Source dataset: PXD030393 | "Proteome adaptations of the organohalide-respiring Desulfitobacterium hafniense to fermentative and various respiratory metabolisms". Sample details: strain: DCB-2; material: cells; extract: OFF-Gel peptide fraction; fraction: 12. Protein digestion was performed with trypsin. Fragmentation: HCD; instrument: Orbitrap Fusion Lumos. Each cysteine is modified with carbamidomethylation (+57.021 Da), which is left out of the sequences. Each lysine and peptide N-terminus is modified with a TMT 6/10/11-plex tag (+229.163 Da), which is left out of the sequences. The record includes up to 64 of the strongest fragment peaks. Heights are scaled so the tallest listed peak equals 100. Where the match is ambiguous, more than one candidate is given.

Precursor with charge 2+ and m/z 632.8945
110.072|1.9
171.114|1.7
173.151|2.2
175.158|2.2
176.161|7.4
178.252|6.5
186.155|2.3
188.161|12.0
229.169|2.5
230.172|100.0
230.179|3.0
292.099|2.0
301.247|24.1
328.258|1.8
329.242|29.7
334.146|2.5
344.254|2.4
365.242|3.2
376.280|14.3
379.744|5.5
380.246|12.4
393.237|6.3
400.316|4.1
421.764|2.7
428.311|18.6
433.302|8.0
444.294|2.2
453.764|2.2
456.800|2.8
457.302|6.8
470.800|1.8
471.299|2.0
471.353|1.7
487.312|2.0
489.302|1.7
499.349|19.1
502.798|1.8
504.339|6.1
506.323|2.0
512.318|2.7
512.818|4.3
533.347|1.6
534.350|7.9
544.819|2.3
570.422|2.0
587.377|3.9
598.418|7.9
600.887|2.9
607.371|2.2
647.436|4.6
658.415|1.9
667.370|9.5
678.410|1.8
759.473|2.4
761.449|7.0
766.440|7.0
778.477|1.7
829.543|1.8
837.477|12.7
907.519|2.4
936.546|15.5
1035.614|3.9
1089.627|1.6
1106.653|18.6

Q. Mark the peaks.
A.
230.172 tag ion
301.247 a1
329.242 b1
334.146 internal-AVM(diox)
376.280 y1
400.316 a2
428.311 b2
471.353 a3
487.312 y2-NH3
499.349 b3
504.339 y2
570.422 a4
598.418 b4
667.370 y3
761.449 b5
766.440 y4
837.477 y5
936.546 y6

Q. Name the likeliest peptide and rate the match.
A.
1) VVAVM(diox)QK [very likely, 90%]

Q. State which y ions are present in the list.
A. y1, y2, y3, y4, y5 and y6.

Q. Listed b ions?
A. b1, b2, b3, b4 and b5.